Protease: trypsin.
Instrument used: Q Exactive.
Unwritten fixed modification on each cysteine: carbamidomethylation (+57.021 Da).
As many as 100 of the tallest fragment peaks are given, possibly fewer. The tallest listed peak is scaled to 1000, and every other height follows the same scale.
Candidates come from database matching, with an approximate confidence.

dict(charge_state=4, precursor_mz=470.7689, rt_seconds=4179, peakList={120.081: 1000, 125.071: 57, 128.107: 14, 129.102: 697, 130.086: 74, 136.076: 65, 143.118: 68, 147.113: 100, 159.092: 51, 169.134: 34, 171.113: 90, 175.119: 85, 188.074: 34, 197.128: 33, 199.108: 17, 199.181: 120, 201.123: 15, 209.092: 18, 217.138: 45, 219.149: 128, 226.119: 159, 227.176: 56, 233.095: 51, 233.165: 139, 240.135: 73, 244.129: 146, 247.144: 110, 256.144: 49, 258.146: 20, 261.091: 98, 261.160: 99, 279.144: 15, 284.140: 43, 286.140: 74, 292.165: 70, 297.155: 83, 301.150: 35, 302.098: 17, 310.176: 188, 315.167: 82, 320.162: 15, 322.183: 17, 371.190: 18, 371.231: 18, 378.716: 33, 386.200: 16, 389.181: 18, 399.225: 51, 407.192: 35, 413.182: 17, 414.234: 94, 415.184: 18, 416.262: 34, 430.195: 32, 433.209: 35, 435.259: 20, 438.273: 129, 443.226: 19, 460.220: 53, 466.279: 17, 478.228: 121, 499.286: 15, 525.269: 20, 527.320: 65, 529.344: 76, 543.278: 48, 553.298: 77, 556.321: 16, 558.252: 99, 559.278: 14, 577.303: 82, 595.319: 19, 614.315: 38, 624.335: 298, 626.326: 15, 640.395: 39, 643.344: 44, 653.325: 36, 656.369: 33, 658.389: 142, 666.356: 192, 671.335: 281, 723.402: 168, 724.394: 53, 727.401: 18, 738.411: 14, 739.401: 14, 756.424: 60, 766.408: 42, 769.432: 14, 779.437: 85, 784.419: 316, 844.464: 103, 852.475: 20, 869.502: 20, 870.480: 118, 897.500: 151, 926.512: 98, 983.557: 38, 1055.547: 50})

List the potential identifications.
LGAEKGDLILFVADKYK
Assignment confidence: 99%

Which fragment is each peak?
- 147.113: y1
- 310.176: y2
- 438.273: y3
- 553.298: y4
- 624.335: y5
- 723.402: y6
- 870.480: y7
- 983.557: y8
- 171.113: b2
- 371.190: b4
- 499.286: b5
- 671.335: b7
- 784.419: b8
- 897.500: b9
- 129.102: y1-H2O
- 130.086: y1-NH3
- 292.165: y2-H2O
- 653.325: b7-H2O
- 766.408: b8-H2O
- 143.118: a2
- 643.344: a7
- 756.424: a8
- 869.502: a9
- 199.181: LI-CO internal
- 219.149: FV-CO internal
- 227.176: LI internal
- 233.165: LF-CO internal
- 240.135: EK-H2O internal
- 244.129: DK internal
- 247.144: FV internal
- 258.146: EK internal
- 261.160: LF internal
- 286.140: GDL internal
- 297.155: EKG-H2O internal
- 301.150: KGD internal
- 315.167: EKG internal
- 386.200: GAEK internal
- 399.225: GDLI internal
- 407.192: DKY internal
- 414.234: KGDL internal
- 430.195: EKGD internal
- 433.209: FVAD internal
- 478.228: ADKY internal
- 120.081: immonium F
- 136.076: immonium Y

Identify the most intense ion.
Peak at m/z 120.081, assigned immonium F: the immonium ion of phenylalanine.